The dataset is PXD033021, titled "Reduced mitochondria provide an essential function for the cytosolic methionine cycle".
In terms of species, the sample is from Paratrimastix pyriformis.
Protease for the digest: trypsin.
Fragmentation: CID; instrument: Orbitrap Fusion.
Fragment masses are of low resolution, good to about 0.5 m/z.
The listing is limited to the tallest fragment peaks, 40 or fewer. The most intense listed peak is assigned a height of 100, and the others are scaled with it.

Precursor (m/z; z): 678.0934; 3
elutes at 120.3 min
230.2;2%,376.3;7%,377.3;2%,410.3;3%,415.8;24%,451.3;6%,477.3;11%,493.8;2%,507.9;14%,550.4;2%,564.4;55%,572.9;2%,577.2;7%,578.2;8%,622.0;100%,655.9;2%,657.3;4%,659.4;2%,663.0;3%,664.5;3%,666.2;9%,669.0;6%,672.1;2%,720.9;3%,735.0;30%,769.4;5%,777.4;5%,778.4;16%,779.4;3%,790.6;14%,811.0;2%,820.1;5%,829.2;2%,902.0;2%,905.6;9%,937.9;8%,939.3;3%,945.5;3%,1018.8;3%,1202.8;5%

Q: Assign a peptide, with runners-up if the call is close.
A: [+229.1629]-K[+229.1629]QDALLDLISTK[+229.1629]
Estimated confidence: 0.99

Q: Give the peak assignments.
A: 376.3: y1; 377.3: y1 M+1; 415.8: b3^2; 451.3: b4^2; 477.3: y2; 507.9: b5^2; 564.4: y3; 622.0: b7^2; 735.0: b9^2; 778.4: b10^2; 790.6: y5; 820.1: b11-18^2; 905.6: y6; 1018.8: y7; 1202.8: y9